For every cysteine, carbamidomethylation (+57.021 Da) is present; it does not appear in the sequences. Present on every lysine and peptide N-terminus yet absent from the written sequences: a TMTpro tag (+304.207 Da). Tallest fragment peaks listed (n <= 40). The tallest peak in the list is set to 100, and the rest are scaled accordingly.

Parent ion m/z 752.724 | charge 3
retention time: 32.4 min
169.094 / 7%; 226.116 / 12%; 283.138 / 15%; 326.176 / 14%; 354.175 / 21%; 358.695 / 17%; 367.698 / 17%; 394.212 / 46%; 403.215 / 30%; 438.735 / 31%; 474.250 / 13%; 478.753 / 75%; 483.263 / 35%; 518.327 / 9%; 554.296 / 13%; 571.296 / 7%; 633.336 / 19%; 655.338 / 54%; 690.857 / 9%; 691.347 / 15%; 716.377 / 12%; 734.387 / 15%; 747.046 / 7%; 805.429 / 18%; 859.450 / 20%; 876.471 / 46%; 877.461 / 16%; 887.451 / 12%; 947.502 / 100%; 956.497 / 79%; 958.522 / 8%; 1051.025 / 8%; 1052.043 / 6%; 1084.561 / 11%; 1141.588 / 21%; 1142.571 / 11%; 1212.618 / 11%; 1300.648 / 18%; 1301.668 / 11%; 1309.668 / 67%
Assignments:
ion	m/z
y5+	483.26
y6+ +A	554.30
y7+ +H	691.35
y9+ +PA	859.45
y10+ +P	956.50
y10++	478.75
y12+ +GA	1084.56
y13+ +G	1141.59
y13++	571.30
y14+ +A	1212.62
y15+ +P	1309.67
y15++	655.34
y16++ +A	690.86
b3+ +GGV	518.33
b5+ +DT	734.39
b6+ +A	805.43
b7+ +A	876.47
b8+ +A	947.50
b18++	887.45
b5-H2O+	716.38
parent-NH3+++	747.05
int PAG	226.12
int PAGG	283.14
int PAGGA	354.18
Putative IDs:
  GGVDTAAAPAGGAPPAHAPGPGR (99%)
Mods: only the fixed ones
Share of listed intensity explained: 71%
Bonds covered: 13 of 22
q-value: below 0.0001
Organism: Homo sapiens
Observed mass: 2255.150 Da
Order not shown by the fragments: G1-V3, D4-T5, G12-A13, P15-A16, P19-R23

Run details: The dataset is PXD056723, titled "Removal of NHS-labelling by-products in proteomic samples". The study covers Homo sapiens and Bos taurus. Conditions of this sample: strain: Expi293; material: cell line tryptic peptides; treatment: Tris quench. Digestion was done with trypsin. Measured on Orbitrap Ascend (HCD).